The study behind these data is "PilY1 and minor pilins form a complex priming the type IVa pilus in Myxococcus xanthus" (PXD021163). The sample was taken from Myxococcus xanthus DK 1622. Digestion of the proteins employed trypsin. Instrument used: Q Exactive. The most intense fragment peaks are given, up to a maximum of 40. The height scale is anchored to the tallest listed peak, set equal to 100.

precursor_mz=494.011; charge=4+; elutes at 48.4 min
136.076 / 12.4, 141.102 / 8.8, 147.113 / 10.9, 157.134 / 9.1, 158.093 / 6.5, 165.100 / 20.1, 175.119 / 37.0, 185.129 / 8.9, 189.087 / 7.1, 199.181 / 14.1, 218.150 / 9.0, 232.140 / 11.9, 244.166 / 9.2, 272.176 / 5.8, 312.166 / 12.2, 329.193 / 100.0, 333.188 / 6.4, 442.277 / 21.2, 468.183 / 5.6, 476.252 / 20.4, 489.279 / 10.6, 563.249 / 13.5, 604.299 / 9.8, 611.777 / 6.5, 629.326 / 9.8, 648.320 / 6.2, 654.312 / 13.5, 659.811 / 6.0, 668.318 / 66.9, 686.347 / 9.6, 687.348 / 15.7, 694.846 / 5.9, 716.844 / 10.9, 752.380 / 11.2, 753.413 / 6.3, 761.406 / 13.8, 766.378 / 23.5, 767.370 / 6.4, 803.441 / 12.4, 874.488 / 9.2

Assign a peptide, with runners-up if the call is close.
{"SENHSDGELRPLPVLPGR": "very high"}

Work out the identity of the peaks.
y1-NH3 at 158.093 | y3^2+ at 165.100 | y1 at 175.119 | a2 at 189.087 | y2 at 232.140 | y3-NH3 at 312.166 | y3 at 329.193 | y4 at 442.277 | b4 at 468.183 | b10^2+ at 563.249 | b11^2+ at 611.777 | b12-NH3^2+ at 659.811 | b12^2+ at 668.318 | b13^2+ at 716.844 | b14^2+ at 766.378

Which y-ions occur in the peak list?
y1, y2, y3 and y4.

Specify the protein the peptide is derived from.
Alpha-2-macroglobulin (MXAN_2974, Q1D840), residues 1391 to 1408.

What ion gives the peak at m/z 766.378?
The ion b14^2+ gives the peak at m/z 766.378; it corresponds to the first 14 residues (SENHSDGELRPLPV), charge 2+.